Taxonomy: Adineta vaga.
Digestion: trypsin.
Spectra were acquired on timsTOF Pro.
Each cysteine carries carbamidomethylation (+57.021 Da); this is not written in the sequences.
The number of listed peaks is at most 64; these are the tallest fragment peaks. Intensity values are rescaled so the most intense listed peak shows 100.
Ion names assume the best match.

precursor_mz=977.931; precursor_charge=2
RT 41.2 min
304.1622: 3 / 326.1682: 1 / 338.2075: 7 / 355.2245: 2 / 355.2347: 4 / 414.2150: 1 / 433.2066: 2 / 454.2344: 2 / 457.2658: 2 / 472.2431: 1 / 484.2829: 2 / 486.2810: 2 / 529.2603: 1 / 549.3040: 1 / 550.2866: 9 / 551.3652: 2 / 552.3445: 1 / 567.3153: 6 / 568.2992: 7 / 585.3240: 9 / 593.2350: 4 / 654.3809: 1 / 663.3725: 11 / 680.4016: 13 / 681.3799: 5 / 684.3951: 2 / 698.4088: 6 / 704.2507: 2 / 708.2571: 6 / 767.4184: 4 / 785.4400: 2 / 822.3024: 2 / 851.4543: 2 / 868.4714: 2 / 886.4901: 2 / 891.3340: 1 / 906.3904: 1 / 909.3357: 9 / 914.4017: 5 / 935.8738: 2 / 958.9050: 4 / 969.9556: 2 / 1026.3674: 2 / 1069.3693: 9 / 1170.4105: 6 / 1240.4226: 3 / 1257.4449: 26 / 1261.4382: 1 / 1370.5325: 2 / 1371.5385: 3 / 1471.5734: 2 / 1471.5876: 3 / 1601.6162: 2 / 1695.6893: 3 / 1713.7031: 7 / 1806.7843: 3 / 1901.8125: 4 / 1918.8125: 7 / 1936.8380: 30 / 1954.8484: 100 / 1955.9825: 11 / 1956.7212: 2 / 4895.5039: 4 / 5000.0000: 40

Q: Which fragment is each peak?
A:
ion	m/z
y2	304.1622
y3	433.2066
y4	593.2350
y5	708.2571
y6	822.3024
y7	909.3357
y8	1069.3693
y9	1170.4105
y10	1257.4449
y11	1370.5325
y12	1471.5734
y14	1713.7031
b3	355.2347
b4	484.2829
b5	585.3240
b6	698.4088
b7	785.4400
b8	886.4901
y7-H2O	891.3340
y10-NH3	1240.4226
y14-H2O	1695.6893
b3-NH3	338.2075
b5-H2O	567.3153
b5-NH3	568.2992
b6-H2O	680.4016
b6-NH3	681.3799
b8-H2O	868.4714
p	1954.8484
internal LLET	457.2658
y11 iso1	1371.5385

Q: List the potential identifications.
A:
#1 QLLETISTCSNDCEER	fairly high

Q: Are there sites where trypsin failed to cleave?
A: Zero missed sites.

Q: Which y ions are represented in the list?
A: y2, y3, y4, y5, y6, y7, y8, y9, y10, y11, y12 and y14.

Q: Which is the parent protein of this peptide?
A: SPIN90/Ldb17 leucine-rich domain-containing protein (EDS130_LOCUS8002, A0A813X5U6, Adineta ricciae), residues 86 to 101; number of other genes with the same peptide: 3.

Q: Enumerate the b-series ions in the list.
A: b3, b4, b5, b6, b7 and b8.